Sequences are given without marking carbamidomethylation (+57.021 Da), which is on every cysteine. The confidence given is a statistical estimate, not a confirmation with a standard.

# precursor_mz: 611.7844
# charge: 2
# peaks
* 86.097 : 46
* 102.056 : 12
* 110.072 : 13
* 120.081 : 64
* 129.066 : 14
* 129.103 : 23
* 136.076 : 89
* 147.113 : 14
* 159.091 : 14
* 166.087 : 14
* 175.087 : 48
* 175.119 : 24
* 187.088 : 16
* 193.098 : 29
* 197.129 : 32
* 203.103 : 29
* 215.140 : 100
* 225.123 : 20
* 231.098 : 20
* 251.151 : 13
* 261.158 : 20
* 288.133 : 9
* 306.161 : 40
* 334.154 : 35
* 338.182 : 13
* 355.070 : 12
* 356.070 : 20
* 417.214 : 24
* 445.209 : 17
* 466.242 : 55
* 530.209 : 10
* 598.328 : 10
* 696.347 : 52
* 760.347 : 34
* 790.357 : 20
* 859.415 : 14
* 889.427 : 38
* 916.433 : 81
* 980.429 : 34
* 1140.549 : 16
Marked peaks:
m/z 147.113: y1
m/z 261.158: y2
m/z 790.357: y7
m/z 889.427: y8
m/z 334.154: b2
m/z 129.103: y1-H2O
m/z 306.161: a2
m/z 102.056: Imm-E
m/z 120.081: Imm-F
m/z 159.091: Imm-W
Plausible peptides: {"FWVDEDAVNK": "more likely than not", "EIGYM[Oxidation]FGAYR": "less likely"}
Different peptides fit this precursor.

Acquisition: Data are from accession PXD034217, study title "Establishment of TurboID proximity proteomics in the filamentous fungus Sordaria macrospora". Sample organism: Sordaria macrospora. The digesting enzyme was trypsin. Recorded on Q Exactive HF. Where isotope peaks gave a fragment's charge, it was converted to its singly charged m/z.